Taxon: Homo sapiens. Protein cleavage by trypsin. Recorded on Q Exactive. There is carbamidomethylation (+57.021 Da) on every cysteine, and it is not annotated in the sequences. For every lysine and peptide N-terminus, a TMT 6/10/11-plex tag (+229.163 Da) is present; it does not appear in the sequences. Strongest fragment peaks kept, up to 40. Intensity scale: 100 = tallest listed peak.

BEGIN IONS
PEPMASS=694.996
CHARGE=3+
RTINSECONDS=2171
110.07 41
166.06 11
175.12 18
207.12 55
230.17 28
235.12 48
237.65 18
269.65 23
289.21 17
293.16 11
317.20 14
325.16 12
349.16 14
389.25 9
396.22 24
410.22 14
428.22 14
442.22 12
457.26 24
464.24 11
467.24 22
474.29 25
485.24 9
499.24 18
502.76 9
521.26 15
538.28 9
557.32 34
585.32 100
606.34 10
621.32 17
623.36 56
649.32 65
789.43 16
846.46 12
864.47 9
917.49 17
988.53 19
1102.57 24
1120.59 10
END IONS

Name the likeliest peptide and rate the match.
SM(ox)GQPHNAAGPS(ph)PHTLR
P(correct): 99%
Not ruled out: none found

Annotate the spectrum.
immonium H (110.07), y1 (175.12), internal-PH-CO (207.12), intact tag (230.17), internal-PH (235.12), a1 (289.21), b1 (317.20), internal-PHN (349.16), y3 (389.25), b6^2+ (442.22), b3-CH4SO (457.26), b2 (464.24), b7^2+ (499.24), b3 (521.26), b4-CH4SO (585.32), y5-NH3 (606.34), a4 (621.32), y5 (623.36), b4 (649.32), y7-H3PO4 (789.43), y8-H3PO4 (846.46), y9-H3PO4 (917.49), y10-H3PO4 (988.53), y11-H3PO4 (1102.57)

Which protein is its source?
Rho GTPase-activating protein 17 (ARHGAP17, Q68EM7), residues 614 to 630.

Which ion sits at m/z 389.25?
m/z 389.25: y3, the last 3 residues (TLR), charge 1+.